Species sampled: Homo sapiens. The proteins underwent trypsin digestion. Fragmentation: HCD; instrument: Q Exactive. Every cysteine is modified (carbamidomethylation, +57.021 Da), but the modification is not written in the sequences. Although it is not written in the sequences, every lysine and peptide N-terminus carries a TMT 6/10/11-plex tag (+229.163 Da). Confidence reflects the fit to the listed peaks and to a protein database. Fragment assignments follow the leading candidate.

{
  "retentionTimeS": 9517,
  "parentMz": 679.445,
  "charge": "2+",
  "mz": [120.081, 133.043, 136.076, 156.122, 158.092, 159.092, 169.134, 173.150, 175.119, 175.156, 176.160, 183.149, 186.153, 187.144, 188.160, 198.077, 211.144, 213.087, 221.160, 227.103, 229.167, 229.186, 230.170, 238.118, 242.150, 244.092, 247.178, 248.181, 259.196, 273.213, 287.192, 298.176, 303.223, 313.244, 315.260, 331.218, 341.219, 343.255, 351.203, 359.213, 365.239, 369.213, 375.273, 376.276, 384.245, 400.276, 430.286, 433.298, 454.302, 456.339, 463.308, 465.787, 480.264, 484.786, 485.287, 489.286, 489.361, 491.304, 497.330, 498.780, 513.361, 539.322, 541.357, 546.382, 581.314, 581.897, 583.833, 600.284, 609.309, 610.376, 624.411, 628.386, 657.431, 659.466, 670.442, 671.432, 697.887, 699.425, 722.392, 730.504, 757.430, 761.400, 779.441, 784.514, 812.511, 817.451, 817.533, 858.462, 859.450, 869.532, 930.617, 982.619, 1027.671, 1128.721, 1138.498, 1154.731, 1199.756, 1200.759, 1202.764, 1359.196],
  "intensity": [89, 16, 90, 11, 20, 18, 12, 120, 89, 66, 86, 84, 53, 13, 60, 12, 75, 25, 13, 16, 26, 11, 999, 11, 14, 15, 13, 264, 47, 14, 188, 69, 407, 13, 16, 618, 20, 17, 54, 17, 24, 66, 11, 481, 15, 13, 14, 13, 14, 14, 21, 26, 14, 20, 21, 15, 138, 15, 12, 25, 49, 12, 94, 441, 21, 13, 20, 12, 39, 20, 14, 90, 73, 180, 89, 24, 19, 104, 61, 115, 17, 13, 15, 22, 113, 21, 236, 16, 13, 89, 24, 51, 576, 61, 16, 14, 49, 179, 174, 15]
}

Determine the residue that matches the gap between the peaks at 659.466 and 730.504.
The difference is 71.038, which corresponds to alanine (A), residue mass 71.037.

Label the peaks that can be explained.
376.276 [y1 +K], 489.361 [y2 +L], 546.382 [y3 +G], 659.466 [y4 +L], 730.504 [y5 +A], 817.533 [y6 +S], 930.617 [y7 +L], 1027.671 [y8 +P], 331.218 [b1 +T], 541.357 [b3 +PL], 628.386 [b4 +S], 699.425 [b5 +A], 812.511 [b6 +L], 869.532 [b7 +G], 982.619 [b8 +L], 610.376 [b4-H2O], 303.223 [a1], 400.276 [a2], 513.361 [a3], 671.432 [a5], 784.514 [a6], 670.442 [precursor-H2O 2+], 183.149 [int. PL-CO], 211.144 [int. PL], 242.150 [int. ALG], 298.176 [int. PLS], 369.213 [int. PLSA], 539.322 [int. PLSALG], 230.170 [intact tag]

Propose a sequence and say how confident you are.
TPLSALGLK
Reliability: 99%

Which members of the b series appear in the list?
b1, b3, b4, b5, b6, b7 and b8.

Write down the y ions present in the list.
y1, y2, y3, y4, y5, y6, y7 and y8.

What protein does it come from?
Tensin-1 (TNS1, Q9HBL0), residues 1103 to 1111.